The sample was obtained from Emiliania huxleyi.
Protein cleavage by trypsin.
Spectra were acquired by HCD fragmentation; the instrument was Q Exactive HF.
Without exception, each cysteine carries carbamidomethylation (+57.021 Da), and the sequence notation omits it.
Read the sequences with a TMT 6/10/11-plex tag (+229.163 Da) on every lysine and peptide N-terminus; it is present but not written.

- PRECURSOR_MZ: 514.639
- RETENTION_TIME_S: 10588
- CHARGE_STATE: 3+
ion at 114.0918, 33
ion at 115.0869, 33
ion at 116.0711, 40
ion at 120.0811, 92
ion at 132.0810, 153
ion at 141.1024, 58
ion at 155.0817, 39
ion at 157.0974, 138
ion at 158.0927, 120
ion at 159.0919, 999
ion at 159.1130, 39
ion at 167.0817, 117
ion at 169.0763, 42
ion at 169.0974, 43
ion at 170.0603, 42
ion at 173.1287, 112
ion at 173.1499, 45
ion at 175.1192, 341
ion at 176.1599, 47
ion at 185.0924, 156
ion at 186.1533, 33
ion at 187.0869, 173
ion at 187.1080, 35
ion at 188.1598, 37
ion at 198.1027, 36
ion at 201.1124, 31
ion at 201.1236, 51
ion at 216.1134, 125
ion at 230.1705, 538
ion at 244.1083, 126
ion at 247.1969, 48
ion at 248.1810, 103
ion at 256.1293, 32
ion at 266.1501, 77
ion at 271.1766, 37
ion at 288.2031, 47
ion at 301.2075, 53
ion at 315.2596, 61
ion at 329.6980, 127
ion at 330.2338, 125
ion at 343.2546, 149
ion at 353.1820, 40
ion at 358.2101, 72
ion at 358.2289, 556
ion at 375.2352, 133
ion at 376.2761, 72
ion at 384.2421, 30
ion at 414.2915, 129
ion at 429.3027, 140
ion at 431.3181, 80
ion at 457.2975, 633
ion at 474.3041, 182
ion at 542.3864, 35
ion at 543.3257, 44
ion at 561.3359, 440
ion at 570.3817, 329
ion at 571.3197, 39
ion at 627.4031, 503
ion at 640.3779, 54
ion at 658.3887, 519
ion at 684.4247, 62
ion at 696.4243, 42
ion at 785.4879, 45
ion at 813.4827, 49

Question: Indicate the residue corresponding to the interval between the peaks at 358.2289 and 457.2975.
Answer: Spacing 99.0686 -> valine (V), residue mass 99.0684.

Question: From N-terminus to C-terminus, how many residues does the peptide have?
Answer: Residues: 12.

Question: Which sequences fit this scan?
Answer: QVLGWAPSVSLR
P(correct): 0.99

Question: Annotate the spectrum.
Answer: 141.1024 [int. AP-CO]; 157.0974 [int. PS-CO]; 158.0927 [y_1-NH3]; 159.0919 [imm W]; 159.1130 [int. SV-CO]; 167.0817 [int. PS-H2O]; 169.0974 [int. AP]; 173.1287 [int. SL-CO]; 175.1192 [y_1]; 185.0924 [int. PS]; 187.1080 [int. SV]; 201.1236 [int. SL]; 216.1134 [int. GW-CO]; 230.1705 [whole tag]; 244.1083 [int. GW]; 256.1293 [int. APS]; 271.1766 [y_2-NH3]; 288.2031 [y_2]; 329.6980 [y_6++]; 330.2338 [a_1]; 358.2101 [y_3-NH3]; 358.2289 [b_1]; 375.2352 [y_3]; 429.3027 [a_2]; 457.2975 [b_2]; 474.3041 [y_4]; 542.3864 [a_3]; 543.3257 [y_5-H2O]; 561.3359 [y_5]; 570.3817 [b_3]; 627.4031 [b_4]; 640.3779 [y_6-H2O]; 658.3887 [y_6]; 785.4879 [a_5]; 813.4827 [b_5]